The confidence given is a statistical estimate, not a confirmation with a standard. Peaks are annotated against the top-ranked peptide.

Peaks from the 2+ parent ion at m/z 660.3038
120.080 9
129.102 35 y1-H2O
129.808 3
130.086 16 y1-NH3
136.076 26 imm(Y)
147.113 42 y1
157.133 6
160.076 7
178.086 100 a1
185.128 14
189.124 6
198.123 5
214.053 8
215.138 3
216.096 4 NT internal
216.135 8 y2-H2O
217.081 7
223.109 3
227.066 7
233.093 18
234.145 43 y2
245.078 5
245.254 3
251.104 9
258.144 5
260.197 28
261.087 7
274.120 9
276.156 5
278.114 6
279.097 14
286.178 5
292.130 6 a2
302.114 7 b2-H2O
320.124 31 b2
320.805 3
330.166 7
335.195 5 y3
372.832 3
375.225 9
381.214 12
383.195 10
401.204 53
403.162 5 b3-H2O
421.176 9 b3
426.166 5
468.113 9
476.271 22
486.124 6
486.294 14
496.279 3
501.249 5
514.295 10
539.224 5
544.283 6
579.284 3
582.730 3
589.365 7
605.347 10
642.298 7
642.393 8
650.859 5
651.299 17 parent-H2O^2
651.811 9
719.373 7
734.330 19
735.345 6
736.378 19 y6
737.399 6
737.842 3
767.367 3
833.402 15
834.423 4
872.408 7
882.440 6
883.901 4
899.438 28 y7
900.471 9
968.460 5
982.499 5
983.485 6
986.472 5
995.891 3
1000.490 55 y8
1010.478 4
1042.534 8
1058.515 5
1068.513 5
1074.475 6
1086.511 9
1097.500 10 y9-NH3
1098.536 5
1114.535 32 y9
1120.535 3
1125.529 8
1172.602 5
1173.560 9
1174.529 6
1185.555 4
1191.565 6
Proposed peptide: (ac)-YNTYMRNTSK
Confidence: very high
Also possible: none
Modifications: acetylation on the N-terminus
Theoretical neutral mass: 1318.5976 Da
Precursor mass error: -3.4 ppm
Matched intensity: 44%
Bonds covered: 7 of 9
From protein: Eukaryotic translation initiation factor 3 subunit H (EIF3H, O15372)
Residues: 260-269
Taxon: Homo sapiens
Precursor neutral mass: 1318.593 Da

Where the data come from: The sample material stems from Homo sapiens. For digestion, trypsin was used. Method used for fragmentation: HCD.